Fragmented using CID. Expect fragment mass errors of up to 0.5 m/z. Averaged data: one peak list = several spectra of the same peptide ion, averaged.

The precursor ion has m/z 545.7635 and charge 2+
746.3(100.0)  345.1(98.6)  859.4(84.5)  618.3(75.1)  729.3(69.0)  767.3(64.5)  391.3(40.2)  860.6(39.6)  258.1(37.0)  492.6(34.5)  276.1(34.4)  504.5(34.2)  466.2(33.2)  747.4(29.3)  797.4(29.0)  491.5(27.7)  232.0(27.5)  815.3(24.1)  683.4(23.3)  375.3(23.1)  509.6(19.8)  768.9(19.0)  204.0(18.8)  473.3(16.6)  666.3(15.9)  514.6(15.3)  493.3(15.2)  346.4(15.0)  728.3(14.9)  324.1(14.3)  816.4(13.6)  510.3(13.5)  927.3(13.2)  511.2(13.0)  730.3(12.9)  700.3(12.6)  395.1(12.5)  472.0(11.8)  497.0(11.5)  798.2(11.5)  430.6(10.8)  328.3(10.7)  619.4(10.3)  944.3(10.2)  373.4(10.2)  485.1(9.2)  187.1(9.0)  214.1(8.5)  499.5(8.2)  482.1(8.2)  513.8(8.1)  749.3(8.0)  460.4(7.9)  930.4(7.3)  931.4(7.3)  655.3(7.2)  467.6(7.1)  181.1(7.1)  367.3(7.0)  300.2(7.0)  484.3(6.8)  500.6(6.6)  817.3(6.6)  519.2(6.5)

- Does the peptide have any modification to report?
  Yes. On the peptide: carbamidomethylation on C1.

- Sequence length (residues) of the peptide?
  Peptide length = 9 residues.

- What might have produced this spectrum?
  C(+57.02)AIQNIDEK
Confidence: very strong, 99%

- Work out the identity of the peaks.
  204.0 -> a2; 214.1 -> b2-H2O; 232.0 -> b2; 258.1 -> y2-H2O; 276.1 -> y2; 345.1 -> b3; 391.3 -> y3; 466.2 -> y8^2+; 473.3 -> b4; 618.3 -> y5; 619.4 -> y5 13C; 700.3 -> b6; 728.3 -> y6-H2O; 729.3 -> y6-NH3; 730.3 -> y6-NH3 13C; 746.3 -> y6; 747.4 -> y6 13C; 797.4 -> b7-H2O; 815.3 -> b7; 816.4 -> b7 13C; 859.4 -> y7; 860.6 -> y7 13C; 927.3 -> b8-NH3; 930.4 -> y8; 944.3 -> b8